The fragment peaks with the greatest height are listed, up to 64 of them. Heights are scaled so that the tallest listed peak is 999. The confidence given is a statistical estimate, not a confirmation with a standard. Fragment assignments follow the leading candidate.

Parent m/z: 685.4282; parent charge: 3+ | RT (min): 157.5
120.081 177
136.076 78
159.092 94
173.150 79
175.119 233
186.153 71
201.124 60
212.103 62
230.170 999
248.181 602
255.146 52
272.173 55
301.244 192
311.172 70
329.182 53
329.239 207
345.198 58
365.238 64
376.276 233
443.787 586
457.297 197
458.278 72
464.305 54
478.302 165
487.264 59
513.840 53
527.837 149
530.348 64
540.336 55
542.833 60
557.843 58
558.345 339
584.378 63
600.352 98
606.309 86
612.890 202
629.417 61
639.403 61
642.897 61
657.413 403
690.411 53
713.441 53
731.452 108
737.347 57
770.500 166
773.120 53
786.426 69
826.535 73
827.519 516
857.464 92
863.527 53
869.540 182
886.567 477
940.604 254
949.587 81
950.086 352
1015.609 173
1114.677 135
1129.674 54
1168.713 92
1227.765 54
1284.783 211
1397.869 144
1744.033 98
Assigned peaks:
  175.119 y1 +R
  886.567 y6
  443.787 y6^2
  1015.609 y7 +E
  1114.677 y8 +V
  557.843 y8^2
  1227.765 y9 +L
  1284.783 y10 +G
  642.897 y10^2
  1397.869 y11 +L
  863.527 y14^2 +QTV
  329.239 b1 +(+229.16)-V
  457.297 b2 +Q
  558.345 b3 +T
  657.413 b4 +V
  770.500 b5 +L
  827.519 b6 +G
  940.604 b7 +L
  1168.713 b9 +VE
  869.540 y6-NH3
  540.336 b3-H2O
  639.403 b4-H2O
  301.244 a1
  530.348 a3
  629.417 a4
  201.124 internal TV
  311.172 internal QTV-H2O
  329.182 internal QTV
  230.170 tag ion
Candidate: (+229.16)-VQTVLGLVEPSK(+229.16)LGR (near certain)
Modifications: a TMT 6/10/11-plex tag on the N-terminus and a TMT 6/10/11-plex tag on K12 | Theoretical neutral mass: 2053.2665 Da | Precursor mass error: -1.8 ppm | Backbone bonds with an ion: 10 of 14 | Protein match: N-acetyltaurine hydrolase (PTER, Q96BW5) | Position in protein: 8-22 | Order not fixed by the main ion series: P10-G14

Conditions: Species: Homo sapiens. Sample conditions: material: lung tissue; clinical group: never-smoker lung adenocarcinoma without EGFR or ALK alteration; extract: tryptic peptides, high-pH reversed-phase fraction, global proteome; fraction: 4. Cleaved with trypsin. Data were collected with HCD fragmentation on Q Exactive.